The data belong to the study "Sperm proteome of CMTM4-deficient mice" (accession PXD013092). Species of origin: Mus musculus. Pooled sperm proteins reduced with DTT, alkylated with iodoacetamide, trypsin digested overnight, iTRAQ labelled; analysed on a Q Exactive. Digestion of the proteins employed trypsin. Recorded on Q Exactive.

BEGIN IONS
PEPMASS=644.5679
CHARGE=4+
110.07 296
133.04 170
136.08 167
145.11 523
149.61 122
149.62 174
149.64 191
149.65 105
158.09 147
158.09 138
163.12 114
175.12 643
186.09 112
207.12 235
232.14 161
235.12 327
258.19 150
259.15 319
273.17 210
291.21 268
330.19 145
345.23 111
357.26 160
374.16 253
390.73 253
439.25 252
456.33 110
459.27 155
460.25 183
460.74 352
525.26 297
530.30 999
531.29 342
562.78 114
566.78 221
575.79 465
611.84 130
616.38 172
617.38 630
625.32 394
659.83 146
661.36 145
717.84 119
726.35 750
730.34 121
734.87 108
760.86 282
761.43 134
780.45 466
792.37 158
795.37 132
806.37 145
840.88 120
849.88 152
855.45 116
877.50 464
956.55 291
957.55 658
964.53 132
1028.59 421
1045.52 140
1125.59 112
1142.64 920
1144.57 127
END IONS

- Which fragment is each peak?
  y1 +R = 175.12; y2 +G = 232.14; y3 +I = 345.23; y4 +N = 459.27; y5 +A = 530.30; y7 +HI = 780.45; y7^2+ = 390.73; y8 +P = 877.50; y8^2+ = 439.25; y9 +S = 964.53; y10^2+ +C[Carbamidomethyl] = 562.78; b1 +[iTRAQ4plex]-Q = 273.17; b5^2+ = 460.74; b6^2+ +E = 525.26; b7^2+ +T = 575.79; b8^2+ +V = 625.32; b10^2+ +SD = 726.35; b11^2+ +C[Carbamidomethyl] = 806.37; b12^2+ +S = 849.88; y1-NH3 = 158.09; b7-H2O^2+ = 566.78; b9-H2O^2+ = 659.83; b10-NH3^2+ = 717.84; b12-H2O^2+ = 840.88; AN internal = 186.09; PH-CO internal = 207.12; PH internal = 235.12; imm. H = 110.07; imm. C(cam) = 133.04; whole tag = 145.11

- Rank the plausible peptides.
  [iTRAQ4plex]-QMEK[iTRAQ4plex]DETVSDC[Carbamidomethyl]SPHIANIGR (confidence 99%)

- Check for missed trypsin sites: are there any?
  1 missed: after K4.

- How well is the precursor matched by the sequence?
  The computed m/z is 644.5675; the error is therefore +0.6 ppm.

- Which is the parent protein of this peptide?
  F-actin-capping protein subunit beta (Capzb, P47757), residues 196 to 215.